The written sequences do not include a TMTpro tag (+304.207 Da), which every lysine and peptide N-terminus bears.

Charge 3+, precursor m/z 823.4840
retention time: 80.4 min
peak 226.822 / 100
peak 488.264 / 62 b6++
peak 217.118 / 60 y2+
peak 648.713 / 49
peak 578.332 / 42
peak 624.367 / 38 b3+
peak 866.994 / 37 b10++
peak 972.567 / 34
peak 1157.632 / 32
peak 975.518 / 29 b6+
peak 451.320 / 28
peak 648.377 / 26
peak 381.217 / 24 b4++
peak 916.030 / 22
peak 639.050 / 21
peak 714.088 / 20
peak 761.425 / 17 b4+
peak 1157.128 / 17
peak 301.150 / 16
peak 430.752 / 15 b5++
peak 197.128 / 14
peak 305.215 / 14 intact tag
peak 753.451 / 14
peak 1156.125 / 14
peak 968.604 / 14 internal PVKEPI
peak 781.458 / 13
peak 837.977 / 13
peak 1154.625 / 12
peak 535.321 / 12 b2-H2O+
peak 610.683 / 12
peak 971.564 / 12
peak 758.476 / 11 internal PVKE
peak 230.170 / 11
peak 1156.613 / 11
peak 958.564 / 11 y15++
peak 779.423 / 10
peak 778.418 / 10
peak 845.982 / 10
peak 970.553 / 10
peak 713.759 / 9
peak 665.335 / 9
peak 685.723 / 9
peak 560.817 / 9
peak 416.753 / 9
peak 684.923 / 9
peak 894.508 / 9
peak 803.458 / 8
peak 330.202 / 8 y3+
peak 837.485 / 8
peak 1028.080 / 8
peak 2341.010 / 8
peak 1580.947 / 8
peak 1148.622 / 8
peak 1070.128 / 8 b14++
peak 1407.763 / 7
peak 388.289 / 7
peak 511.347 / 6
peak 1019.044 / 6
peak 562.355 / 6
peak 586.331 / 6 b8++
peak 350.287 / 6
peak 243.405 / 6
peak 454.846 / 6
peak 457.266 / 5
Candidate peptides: {"TFAHVDPVKEPIPVIPT": 0.99}
Mods: only the fixed ones
Precursor error: -1.4 ppm
Intensity explained: 33%
Specificity: one end was not made by the enzyme
Order not shown by the fragments: T1-F2, P7-V8, K9-E10, P11-V14, P16-T17

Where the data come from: The enzyme used for digestion was trypsin. The mass spectrometer used for acquisition was Orbitrap Fusion Lumos.